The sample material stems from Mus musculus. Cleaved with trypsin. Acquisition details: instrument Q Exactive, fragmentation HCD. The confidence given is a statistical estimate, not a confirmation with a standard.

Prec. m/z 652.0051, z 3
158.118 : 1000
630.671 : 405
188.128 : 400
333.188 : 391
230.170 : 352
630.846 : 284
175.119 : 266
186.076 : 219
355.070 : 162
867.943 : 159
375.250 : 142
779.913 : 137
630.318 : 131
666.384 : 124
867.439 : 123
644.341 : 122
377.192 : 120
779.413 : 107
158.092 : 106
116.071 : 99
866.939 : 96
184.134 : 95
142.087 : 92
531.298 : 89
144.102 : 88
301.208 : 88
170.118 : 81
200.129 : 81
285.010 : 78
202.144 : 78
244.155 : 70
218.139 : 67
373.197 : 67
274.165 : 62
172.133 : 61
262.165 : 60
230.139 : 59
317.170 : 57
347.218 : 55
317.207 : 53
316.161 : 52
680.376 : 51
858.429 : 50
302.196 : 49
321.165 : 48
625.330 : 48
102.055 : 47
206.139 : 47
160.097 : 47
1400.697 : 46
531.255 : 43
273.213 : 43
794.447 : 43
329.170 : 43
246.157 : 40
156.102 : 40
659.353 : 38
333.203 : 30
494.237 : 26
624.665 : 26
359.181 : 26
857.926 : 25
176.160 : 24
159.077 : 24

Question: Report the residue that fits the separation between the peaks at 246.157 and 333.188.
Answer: Observed 87.031, residue mass 87.032, matched to serine (S).

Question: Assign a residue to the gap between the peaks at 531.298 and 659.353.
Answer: Here the gap is 128.055, a match for glutamine (Q) with its residue mass of 128.059.

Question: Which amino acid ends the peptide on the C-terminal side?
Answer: R = arginine.

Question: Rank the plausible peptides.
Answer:
- [TMT6plex]-ATEQEK[TMT6plex]DVM[Oxidation]DSAR	0.99

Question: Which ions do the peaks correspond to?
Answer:
102.055: imm(E)
158.092: y1-NH3
175.119: y1
230.170: whole tag
246.157: y2
273.213: a1
301.208: b1
316.161: y3-NH3
333.188: y3
531.255: y5-CH4SO
531.298: b3
630.318: y6-CH4SO
630.671: parent-CH4SO+++
630.846: b7++
659.353: b4
680.376: b8++

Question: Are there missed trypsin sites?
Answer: Cleavage did not occur after K6; the total is 1.

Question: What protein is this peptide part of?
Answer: Proteasome adapter and scaffold protein ECM29 (Ecpas, Q6PDI5), residues 1314 to 1326.

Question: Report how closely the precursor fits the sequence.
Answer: Taking 652.0032 as the calculated m/z, the error equals +2.8 ppm.